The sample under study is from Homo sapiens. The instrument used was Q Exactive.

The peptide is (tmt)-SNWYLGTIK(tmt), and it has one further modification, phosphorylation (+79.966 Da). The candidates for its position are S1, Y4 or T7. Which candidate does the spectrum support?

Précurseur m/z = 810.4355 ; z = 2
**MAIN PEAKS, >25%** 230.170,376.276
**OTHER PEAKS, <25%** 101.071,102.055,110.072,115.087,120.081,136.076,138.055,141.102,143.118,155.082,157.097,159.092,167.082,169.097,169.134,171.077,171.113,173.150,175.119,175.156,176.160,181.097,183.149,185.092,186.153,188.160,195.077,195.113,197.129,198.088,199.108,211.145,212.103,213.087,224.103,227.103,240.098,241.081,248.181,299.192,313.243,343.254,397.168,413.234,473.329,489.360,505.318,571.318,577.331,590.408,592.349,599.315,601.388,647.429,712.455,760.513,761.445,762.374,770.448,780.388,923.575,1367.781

When tested against b1 at 397.168 and y6 at 923.575, the placement at S1 holds and the placement at Y4 does not. Judged by y4 at 647.429, y5 at 760.513 and y6 at 923.575, the fit is to S1 and not to T7. It sits on S1: (tmt)-S(ph)NWYLGTIK(tmt).

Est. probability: 99%
Explained peaks:
ion	m/z
cleaved tag	230.170
y1	376.276
y4	647.429
immonium Y	136.076
y5	760.513
y2	489.360
b2-98	413.234
immonium W	159.092
precursor-98^2+	761.445
y6	923.575
b1	397.168
y3	590.408
b4-98	762.374
b3-98	599.315